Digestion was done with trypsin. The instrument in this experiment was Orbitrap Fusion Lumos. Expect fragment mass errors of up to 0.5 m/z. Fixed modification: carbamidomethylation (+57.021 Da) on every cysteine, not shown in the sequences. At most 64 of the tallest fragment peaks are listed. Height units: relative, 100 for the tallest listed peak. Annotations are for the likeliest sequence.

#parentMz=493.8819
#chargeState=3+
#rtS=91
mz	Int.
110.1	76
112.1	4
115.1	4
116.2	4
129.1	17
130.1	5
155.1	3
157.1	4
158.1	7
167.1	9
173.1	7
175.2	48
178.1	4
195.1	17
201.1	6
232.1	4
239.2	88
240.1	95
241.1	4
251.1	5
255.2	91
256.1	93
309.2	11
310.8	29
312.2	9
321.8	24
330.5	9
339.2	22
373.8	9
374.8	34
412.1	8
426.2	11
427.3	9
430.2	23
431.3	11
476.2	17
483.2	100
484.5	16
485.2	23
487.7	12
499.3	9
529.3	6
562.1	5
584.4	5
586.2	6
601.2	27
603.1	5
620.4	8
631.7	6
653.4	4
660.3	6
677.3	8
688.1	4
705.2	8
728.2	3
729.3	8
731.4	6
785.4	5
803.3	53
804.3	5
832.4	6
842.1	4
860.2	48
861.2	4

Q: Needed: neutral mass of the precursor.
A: By the relation M = (m/z − 1.00728) × 3, M is 1478.624 Da.

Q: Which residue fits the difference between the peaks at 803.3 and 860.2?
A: Gap: 56.9 | Match: glycine (G) | Residue mass: 57.0

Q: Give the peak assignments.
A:
mz,ion
175.2,y1
312.2,y2
426.2,y3
483.2,y4
620.4,y5
310.8,y5(2+)
677.3,y6
562.1,y10(2+)
201.1,b2
601.2,b5
803.3,b7
860.2,b8
499.3,b9(2+)
653.4,b12(2+)
158.1,y1-17
173.1,a2
339.2,y6(2+) or b3-18
110.1,immonium H
804.3,b7 13C
861.2,b8 13C

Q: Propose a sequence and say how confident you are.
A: AEREDSDGHGNHR
Confidence: very high

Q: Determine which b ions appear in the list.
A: b2, b5, b7, b8, b9 and b12.

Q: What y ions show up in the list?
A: y1, y2, y3, y4, y5, y6 and y10.